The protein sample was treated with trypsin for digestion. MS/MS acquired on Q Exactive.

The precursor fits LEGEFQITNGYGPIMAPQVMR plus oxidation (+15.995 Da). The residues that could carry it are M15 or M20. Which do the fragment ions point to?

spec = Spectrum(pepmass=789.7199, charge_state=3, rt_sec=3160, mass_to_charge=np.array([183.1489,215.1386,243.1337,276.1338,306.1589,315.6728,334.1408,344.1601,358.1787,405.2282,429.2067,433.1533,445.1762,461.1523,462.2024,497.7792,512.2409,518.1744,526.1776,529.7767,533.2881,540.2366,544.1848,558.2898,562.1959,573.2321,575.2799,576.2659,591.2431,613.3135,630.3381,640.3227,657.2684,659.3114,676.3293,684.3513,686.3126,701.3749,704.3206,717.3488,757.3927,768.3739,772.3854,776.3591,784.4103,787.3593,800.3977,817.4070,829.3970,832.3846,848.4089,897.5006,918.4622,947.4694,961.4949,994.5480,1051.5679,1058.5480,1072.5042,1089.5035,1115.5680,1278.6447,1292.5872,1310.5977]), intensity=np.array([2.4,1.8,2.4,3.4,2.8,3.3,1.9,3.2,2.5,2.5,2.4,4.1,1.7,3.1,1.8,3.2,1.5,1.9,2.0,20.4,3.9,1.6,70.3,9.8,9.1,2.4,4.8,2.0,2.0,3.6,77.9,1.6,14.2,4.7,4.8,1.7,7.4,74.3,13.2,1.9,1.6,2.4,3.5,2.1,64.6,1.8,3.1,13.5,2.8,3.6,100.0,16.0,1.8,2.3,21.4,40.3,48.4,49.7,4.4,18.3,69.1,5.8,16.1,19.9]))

y(4) at 533.2881, y(5) at 630.3381 and y(6) at 701.3749: consistent with M15, not with M20. Assigned site M15: LEGEFQITNGYGPIM[Oxidation]APQVMR.

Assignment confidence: very high, 99%
What each peak is: y(7) at 848.4089, y(5) at 630.3381, y(6) at 701.3749, y(10) at 1115.5680, y(7)-CH4SO at 784.4103, y(9) at 1058.5480, y(10)-CH4SO at 1051.5679, y(9)-CH4SO at 994.5480, y(8) at 961.4949, y(9)²⁺ at 529.7767, b(12)-NH3 at 1292.5872, y(8)-CH4SO at 897.5006, b(7) at 817.4070, b(6) at 704.3206, y(10)²⁺ at 558.2898, b(6)-H2O at 686.3126, a(6) at 676.3293, y(4) at 533.2881, y(5)-NH3 at 613.3135, int. FQ at 276.1338, y(5)²⁺ at 315.6728, y(9)-CH4SO²⁺ at 497.7792, y(2) at 306.1589, int. PIM[Oxidation] at 358.1787, y(3) at 405.2282, b(2) at 243.1337, b(5) at 576.2659, int. GEF at 334.1408, b(8) at 918.4622, a(2) at 215.1386, y(6)-NH3 at 684.3513